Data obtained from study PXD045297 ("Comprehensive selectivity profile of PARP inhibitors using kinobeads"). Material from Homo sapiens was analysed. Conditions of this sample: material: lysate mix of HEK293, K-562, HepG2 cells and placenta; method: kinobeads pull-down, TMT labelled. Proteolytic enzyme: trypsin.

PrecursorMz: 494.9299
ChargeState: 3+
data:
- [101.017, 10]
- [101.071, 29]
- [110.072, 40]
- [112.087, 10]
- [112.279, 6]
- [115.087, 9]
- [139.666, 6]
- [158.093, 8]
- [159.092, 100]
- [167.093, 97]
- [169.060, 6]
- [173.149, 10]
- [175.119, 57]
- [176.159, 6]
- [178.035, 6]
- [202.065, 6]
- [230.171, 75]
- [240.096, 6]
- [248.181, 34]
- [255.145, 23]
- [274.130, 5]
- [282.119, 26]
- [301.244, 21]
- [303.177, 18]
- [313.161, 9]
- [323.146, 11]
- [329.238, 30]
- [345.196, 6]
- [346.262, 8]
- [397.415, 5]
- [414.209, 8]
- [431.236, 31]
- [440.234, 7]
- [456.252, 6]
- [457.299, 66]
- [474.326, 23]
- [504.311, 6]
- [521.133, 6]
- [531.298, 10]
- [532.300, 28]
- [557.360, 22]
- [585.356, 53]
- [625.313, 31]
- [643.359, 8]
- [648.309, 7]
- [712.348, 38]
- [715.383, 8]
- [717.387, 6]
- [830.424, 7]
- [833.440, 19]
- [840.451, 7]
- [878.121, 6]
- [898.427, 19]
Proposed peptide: [TMT6plex]-VQQWSH[Carbamidomethyl]QQR, probability 90%
PTMs: a TMT 6/10/11-plex tag on the N-terminus and carbamidomethylation on H6 | Chemical formula: C61[13C]4H100N21[15N]O18 | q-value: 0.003 | From protein: Breakpoint cluster region protein (BCR, P11274) | Taxon: Homo sapiens | Precursor neutral mass: 1481.768 Da | Residues the ladder does not order: none
Peak assignments: y1 = 175.119, y2 = 303.177, y3 = 431.236, y4 = 625.313, y4^2 = 313.161, y5 = 712.348, y6 = 898.427, b1 = 329.238, b2 = 457.299, b3 = 585.356, y1-NH3 = 158.093, y3-NH3 = 414.209, b5-H2O = 840.451, a1 = 301.244, a3 = 557.360, int SH[Carbamidomethyl] = 282.119, int H[Carbamidomethyl]Q = 323.146, imm(Q) = 101.071, imm(H) = 110.072, imm(R-NH3) = 112.087, imm(W) = 159.092, tag ion = 230.171